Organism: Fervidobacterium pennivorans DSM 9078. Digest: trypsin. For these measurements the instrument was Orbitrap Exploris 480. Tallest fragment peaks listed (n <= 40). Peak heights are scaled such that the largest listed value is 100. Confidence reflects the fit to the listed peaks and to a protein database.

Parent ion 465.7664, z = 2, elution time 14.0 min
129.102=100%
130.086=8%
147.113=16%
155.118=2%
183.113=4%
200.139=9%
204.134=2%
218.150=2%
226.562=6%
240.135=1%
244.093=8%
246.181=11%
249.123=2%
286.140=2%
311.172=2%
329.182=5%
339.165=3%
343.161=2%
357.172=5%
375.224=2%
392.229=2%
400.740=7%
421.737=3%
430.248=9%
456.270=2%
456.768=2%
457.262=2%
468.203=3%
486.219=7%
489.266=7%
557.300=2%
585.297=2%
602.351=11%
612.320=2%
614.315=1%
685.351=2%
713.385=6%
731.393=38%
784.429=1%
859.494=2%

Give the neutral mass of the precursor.
Result 929.518 Da; calc: (m/z − 1.00728) × 2.

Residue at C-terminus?
Lysine [K].

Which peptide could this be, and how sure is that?
AKEINEVK (99%)

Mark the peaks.
129.102 y1-H2O, 130.086 y1-NH3, 147.113 y1, 183.113 b2-NH3, 200.139 b2, 244.093 int. NE, 246.181 y2, 311.172 b3-H2O, 329.182 b3, 343.161 int. NEV, 375.224 y3, 421.737 y7-NH3^2, 430.248 y7^2, 486.219 int. EINE, 489.266 y4, 602.351 y5, 685.351 b6, 713.385 y6-H2O, 731.393 y6, 859.494 y7

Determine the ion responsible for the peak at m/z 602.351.
The m/z 602.351 peak is y5, meaning the last 5 residues (INEVK), charge 1+.

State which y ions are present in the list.
y1, y2, y3, y4, y5, y6 and y7.

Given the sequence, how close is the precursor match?
Referenced to the computed m/z of 465.7664, the error is +0.1 ppm.